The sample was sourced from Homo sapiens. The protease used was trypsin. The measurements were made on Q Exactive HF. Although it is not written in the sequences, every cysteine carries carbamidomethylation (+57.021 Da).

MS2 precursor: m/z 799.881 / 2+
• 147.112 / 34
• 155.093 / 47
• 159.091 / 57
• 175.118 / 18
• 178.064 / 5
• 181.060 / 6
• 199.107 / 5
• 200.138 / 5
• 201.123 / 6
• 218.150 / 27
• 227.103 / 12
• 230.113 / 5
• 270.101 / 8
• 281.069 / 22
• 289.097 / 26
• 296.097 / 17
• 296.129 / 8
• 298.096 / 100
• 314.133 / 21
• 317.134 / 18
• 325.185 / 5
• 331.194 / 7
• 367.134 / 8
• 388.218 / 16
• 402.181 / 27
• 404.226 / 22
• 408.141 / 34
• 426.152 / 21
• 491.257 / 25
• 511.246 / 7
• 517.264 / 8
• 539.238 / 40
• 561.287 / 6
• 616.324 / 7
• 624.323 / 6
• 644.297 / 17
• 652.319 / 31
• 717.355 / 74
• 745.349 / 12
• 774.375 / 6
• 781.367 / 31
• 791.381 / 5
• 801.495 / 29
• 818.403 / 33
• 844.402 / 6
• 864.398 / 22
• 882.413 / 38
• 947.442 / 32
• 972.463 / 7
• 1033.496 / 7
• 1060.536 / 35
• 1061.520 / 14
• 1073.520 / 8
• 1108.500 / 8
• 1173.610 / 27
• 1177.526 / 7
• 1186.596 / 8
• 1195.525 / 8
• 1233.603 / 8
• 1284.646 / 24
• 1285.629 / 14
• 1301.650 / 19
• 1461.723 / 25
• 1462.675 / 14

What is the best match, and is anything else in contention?
HCQLLETPESWAK
How sure: 99%
Next best: none in contention

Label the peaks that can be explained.
147.112 is y1, 218.150 is y2, 404.226 is y3, 491.257 is y4, 717.355 is y6, 818.403 is y7, 947.442 is y8, 1060.536 is y9, 1173.610 is y10, 1301.650 is y11, 1461.723 is y12, 298.096 is b2, 426.152 is b3, 539.238 is b4, 652.319 is b5, 781.367 is b6, 882.413 is b7, 1108.500 is b9, 1195.525 is b10, 200.138 is y2-H2O, 201.123 is y2-NH3, 1284.646 is y11-NH3, 408.141 is b3-H2O, 864.398 is b7-H2O, 1177.526 is b10-H2O, 270.101 is a2, 511.246 is a4, 624.323 is a5, 791.381 is precursor-NH3²⁺, 199.107 is internal TP, 227.103 is internal PE, 289.097 is internal CQ, 314.133 is internal PES, 402.181 is internal CQL, 159.091 is W immonium